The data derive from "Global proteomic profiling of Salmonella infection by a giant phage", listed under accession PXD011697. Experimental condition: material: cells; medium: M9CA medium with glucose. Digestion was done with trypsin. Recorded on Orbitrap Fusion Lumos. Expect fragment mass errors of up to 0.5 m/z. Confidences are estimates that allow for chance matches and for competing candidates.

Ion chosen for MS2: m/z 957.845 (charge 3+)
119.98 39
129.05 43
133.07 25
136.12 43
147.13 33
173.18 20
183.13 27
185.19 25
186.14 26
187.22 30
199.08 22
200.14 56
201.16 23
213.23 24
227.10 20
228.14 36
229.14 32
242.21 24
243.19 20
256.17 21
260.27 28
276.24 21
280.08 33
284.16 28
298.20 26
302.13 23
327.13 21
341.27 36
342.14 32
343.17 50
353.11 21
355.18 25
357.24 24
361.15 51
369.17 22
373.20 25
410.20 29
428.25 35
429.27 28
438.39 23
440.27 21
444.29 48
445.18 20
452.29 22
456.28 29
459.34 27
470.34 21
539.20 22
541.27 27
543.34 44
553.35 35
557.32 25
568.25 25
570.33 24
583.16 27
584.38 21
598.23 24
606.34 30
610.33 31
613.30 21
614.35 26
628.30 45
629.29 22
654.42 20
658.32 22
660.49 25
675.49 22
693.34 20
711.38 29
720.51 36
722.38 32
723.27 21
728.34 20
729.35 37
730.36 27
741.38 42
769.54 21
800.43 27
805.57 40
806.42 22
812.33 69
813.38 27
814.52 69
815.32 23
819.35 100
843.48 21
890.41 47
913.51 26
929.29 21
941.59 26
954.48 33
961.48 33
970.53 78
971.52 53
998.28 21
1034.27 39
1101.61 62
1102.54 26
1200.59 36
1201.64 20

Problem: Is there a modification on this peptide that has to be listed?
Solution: Yes, record carbamidomethylation on C3.

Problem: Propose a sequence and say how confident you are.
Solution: EAC(cam)PLGLAPTSSTTATLVMGDALAVALLK
Est. probability: 99%

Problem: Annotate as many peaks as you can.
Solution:
- 970.53: y10
- 812.33: b8
- 1101.61: y11
- 971.52: y10 M+1
- 361.15: b3
- 444.29: y4
- 628.30: b6
- 543.34: y5
- 129.05: y1-H2O
- 741.38: b7
- 729.35: b15++
- 720.51: b15-H2O++
- 1200.59: y12
- 147.13: y1
- 187.22: y3++
- 260.27: y2
- 813.38: b8 M+1
- 1102.54: y11 M+1
- 614.35: y6
- 913.51: y9
- 373.20: y3
- 629.29: b6 M+1
- 1201.64: y12 M+1

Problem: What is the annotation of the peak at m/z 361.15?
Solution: m/z 361.15 represents b3, namely the first 3 residues (EAC), charge 1+.